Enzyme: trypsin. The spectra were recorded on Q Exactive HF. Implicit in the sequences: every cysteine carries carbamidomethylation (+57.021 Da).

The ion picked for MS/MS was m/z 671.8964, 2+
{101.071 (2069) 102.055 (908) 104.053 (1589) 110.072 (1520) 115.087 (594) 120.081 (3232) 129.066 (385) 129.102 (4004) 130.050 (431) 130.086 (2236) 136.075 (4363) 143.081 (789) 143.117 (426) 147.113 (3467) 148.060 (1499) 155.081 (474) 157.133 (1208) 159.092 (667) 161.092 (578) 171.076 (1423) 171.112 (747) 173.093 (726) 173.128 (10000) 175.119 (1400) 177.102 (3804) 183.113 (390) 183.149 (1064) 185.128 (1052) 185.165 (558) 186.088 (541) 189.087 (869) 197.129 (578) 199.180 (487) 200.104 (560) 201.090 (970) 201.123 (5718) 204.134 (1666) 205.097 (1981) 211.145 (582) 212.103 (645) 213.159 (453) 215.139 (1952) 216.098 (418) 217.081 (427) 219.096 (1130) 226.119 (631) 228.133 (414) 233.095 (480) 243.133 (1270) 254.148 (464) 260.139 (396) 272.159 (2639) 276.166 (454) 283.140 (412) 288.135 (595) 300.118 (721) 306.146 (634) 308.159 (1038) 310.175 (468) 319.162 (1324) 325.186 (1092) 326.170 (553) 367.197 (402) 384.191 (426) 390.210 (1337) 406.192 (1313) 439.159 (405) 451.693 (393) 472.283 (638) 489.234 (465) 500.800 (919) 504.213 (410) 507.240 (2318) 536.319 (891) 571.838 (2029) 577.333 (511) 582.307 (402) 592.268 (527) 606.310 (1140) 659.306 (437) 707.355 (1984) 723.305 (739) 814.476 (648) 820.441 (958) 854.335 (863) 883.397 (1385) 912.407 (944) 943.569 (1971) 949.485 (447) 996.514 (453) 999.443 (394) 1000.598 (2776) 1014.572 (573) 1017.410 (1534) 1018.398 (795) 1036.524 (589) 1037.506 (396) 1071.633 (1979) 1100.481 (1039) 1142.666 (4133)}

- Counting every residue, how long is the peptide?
  Residue count: 13.

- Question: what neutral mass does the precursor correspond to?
  Neutral mass: 1341.778 Da; formula: (m/z − 1.00728) × 2.

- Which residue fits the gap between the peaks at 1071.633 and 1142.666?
  That is a gap of 71.033, so it matches alanine (A) (residue mass 71.037).

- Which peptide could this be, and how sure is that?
  TVAAGPLRPLGYK (firm, 99%)

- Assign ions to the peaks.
  129.102 → y1-H2O
130.086 → y1-NH3
136.075 → immonium Y
147.113 → y1
173.128 → a2
183.113 → b2-H2O
200.104 → int(AAG)
201.123 → b2
226.119 → int(AGP)
254.148 → b3-H2O
272.159 → b3
310.175 → y2
325.186 → b4-H2O
367.197 → y3
500.800 → y9++
536.319 → y10++
571.838 → y11++
577.333 → y5
943.569 → y8
1000.598 → y9
1071.633 → y10
1142.666 → y11